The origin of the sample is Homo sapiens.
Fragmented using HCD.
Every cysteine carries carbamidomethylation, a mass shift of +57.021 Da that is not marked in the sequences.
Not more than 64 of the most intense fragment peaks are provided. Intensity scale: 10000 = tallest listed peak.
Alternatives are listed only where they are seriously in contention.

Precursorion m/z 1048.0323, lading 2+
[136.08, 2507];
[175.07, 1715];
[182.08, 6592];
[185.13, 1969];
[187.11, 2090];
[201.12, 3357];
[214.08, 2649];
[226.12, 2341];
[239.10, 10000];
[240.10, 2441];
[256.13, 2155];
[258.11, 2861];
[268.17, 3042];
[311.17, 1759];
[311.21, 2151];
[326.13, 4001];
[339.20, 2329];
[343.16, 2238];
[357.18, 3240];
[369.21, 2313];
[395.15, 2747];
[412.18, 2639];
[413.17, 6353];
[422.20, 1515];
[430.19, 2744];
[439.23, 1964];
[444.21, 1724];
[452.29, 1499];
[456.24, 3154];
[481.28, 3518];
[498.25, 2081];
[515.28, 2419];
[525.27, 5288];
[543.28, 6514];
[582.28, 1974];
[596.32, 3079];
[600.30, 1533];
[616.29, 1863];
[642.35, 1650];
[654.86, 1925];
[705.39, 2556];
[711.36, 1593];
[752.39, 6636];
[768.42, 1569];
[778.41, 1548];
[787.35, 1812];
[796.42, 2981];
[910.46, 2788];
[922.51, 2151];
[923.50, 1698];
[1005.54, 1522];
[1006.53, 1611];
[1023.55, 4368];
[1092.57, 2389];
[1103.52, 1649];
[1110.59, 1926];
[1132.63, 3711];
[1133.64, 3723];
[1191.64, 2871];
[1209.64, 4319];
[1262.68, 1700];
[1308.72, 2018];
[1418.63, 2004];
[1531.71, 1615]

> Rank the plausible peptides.
LSGEGVGPVNISVVTSSVSSGY
Certainty: 99%

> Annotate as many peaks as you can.
182.08  y1 +Y
239.10  y2 +G
326.13  y3 +S
413.17  y4 +S
787.35  y8
201.12  b2 +LS
444.21  b5 +GEG
543.28  b6 +V
600.30  b7 +G
796.42  b9 +PV
910.46  b10 +N
1023.55  b11 +I
1110.59  b12 +S
1209.64  b13 +V
1308.72  b14 +V
395.15  y4-H2O
525.27  b6-H2O
582.28  b7-H2O
778.41  b9-H2O
1005.54  b11-H2O
1006.53  b11-NH3
1092.57  b12-H2O
1191.64  b13-H2O
515.28  a6
768.42  a9
175.07  int SS
187.11  int SV
311.17  int PVN
343.16  int GEGV
136.08  imm. Y